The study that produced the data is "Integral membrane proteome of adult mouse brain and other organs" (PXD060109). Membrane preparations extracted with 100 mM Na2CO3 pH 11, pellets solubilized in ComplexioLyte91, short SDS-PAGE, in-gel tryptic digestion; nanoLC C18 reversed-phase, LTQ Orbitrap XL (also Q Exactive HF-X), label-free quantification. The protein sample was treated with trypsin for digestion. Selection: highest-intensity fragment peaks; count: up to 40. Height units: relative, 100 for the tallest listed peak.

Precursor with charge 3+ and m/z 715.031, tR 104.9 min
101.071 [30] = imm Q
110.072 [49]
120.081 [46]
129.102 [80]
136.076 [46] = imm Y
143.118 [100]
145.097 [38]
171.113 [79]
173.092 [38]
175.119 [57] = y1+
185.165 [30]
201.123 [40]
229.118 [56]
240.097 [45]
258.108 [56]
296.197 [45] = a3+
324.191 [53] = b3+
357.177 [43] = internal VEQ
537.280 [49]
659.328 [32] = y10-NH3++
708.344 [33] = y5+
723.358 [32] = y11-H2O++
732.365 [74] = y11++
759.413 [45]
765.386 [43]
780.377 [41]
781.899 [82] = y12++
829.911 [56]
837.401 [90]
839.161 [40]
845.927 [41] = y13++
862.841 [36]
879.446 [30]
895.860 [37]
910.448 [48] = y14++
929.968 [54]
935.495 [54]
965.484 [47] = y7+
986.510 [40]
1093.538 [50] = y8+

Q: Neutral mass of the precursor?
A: 2142.071 Da, found by subtracting 1.00728 from the m/z and multiplying the difference by 3.

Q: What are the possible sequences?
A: (-17.03)-QLVEQVEQIQKEQNYQR 0.99

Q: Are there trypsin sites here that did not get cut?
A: Total missed: 1 (after K11).

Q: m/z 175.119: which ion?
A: The peak at m/z 175.119 comes from y1+, that is, the last residue (R), charge 1+.

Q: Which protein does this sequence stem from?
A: Transmembrane emp24 domain-containing protein 9 (Tmed9, Q99KF1), residues 170 to 186.